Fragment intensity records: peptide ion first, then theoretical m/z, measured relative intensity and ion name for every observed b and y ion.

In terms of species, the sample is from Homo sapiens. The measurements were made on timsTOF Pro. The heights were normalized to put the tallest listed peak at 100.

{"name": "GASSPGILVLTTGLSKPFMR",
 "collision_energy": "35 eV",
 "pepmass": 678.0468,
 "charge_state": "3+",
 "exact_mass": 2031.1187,
 "peaks": [[468.260, 72, "y8(2+)"], [550.281, 99, "y4"], [569.308, 82, "y10(2+)"], [625.850, 96, "y11(2+)"], [675.384, 91, "y12(2+)"], [678.376, 59, "y5"], [731.926, 71, "y13(2+)"], [765.408, 50, "y6"], [788.468, 100, "y14(2+)"], [865.505, 54, "y16(2+)"], [878.492, 89, "y7"], [909.021, 75, "y17(2+)"], [935.513, 46, "y8"], [1036.561, 45, "y9"], [1137.609, 13, "y10"], [1250.693, 30, "y11"], [1349.761, 11, "y12"], [1462.845, 70, "y13"]]}

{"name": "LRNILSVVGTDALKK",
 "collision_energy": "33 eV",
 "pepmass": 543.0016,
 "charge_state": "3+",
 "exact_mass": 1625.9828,
 "peaks": [[349.221, 43, "b6(2+)"], [384.235, 65, "b3"], [388.292, 47, "y3"], [459.329, 58, "y4"], [497.319, 100, "b4"], [574.356, 28, "y5"], [610.404, 28, "b5"], [675.404, 42, "y6"], [697.436, 77, "b6"], [732.425, 47, "y7"], [796.504, 26, "b7"], [831.493, 17, "y8"], [930.562, 5, "y9"], [1017.594, 21, "y10"]]}

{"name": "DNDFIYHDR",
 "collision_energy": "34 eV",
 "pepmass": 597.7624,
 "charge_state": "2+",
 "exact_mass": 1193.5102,
 "peaks": [[345.104, 52, "b3"], [427.205, 26, "y3"], [590.268, 100, "y4"], [605.257, 22, "b5"], [703.352, 29, "y5"], [850.421, 29, "y6"], [905.379, 25, "b7"], [965.448, 28, "y7"], [1079.490, 3, "y8"]]}

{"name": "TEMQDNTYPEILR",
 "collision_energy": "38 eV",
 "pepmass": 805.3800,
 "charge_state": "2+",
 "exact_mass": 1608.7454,
 "peaks": [[231.098, 48, "b2"], [288.203, 49, "y2"], [362.138, 29, "b3"], [401.287, 6, "y3"], [490.197, 44, "b4"], [530.330, 35, "y4"], [605.224, 53, "b5"], [627.382, 100, "y5"], [719.266, 29, "b6"], [790.446, 56, "y6"], [820.314, 30, "b7"], [891.493, 30, "y7"], [1005.536, 54, "y8"], [1120.563, 33, "y9"], [1322.557, 19, "b11"], [1379.662, 32, "y11"]]}

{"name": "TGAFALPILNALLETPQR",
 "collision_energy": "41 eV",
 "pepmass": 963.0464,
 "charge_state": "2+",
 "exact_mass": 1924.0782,
 "peaks": [[400.230, 39, "y3"], [448.219, 100, "b5"], [501.278, 73, "y4"], [561.303, 95, "b6"], [630.321, 85, "y5"], [658.356, 40, "b7"], [743.405, 38, "y6"], [771.440, 60, "b8"], [856.489, 39, "y7"], [927.526, 59, "y8"], [1041.569, 47, "y9"], [1069.604, 19, "b11"], [1154.653, 53, "y10"], [1267.737, 64, "y11"], [1364.790, 15, "y12"]]}

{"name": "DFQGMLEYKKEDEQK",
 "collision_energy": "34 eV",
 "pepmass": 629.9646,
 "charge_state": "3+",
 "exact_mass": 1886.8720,
 "peaks": [[519.241, 72, "y4"], [648.284, 69, "y5"], [655.335, 96, "y10(2+)"], [685.326, 100, "b11(2+)"], [749.366, 76, "y12(2+)"], [776.378, 57, "y6"], [813.396, 100, "y13(2+)"], [904.473, 84, "y7"], [1196.579, 66, "y9"], [1309.663, 22, "y10"]]}

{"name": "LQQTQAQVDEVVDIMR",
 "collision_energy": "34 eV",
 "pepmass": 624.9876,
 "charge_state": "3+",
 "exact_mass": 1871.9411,
 "peaks": [[534.270, 49, "y4"], [538.276, 10, "y9(2+)"], [599.315, 58, "b5"], [633.339, 82, "y5"], [732.407, 100, "y6"], [861.450, 53, "y7"], [976.477, 45, "y8"], [1075.545, 40, "y9"]]}